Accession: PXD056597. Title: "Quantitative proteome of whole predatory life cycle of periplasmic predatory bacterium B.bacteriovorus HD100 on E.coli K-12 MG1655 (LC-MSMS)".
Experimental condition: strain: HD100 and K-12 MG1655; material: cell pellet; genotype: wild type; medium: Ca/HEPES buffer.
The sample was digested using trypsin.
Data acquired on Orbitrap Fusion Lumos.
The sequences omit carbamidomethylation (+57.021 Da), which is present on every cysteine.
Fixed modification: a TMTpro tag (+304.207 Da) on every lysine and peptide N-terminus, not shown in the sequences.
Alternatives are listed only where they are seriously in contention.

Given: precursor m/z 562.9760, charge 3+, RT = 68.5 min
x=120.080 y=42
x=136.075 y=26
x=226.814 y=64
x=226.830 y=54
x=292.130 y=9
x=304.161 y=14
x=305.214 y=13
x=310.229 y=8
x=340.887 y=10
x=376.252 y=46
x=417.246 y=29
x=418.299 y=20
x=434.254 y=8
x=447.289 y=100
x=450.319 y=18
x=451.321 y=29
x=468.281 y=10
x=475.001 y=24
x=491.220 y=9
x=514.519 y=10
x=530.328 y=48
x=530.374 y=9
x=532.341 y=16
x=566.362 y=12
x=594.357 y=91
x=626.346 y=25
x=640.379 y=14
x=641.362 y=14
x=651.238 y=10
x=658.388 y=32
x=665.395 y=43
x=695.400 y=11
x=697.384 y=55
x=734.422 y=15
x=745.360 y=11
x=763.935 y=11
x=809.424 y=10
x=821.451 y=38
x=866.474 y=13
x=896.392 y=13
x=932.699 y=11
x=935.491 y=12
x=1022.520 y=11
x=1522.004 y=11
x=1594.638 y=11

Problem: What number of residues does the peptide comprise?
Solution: Peptide length = 12 residues.

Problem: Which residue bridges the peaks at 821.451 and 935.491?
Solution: The peaks are 114.040 apart, matching asparagine (N) with residue mass 114.043.

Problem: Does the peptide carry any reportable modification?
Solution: Nope.

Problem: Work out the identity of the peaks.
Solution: 304.161 = y2, 417.246 = y3, 530.328 = y4, 658.388 = y5, 821.451 = y6, 935.491 = y7, 1022.520 = y8, 376.252 = b1, 447.289 = b2, 594.357 = b3, 665.395 = b4, 866.474 = b6, 640.379 = y5-H2O, 641.362 = y5-NH3, 734.422 = b5-H2O, 566.362 = a3, 292.130 = YQ internal, 120.080 = imm(F), 136.075 = imm(Y), 305.214 = intact tag

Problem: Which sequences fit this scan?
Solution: AAFASNYQILER
Confidence: secure
Other contenders: none

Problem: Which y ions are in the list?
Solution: y2, y3, y4, y5, y6, y7 and y8.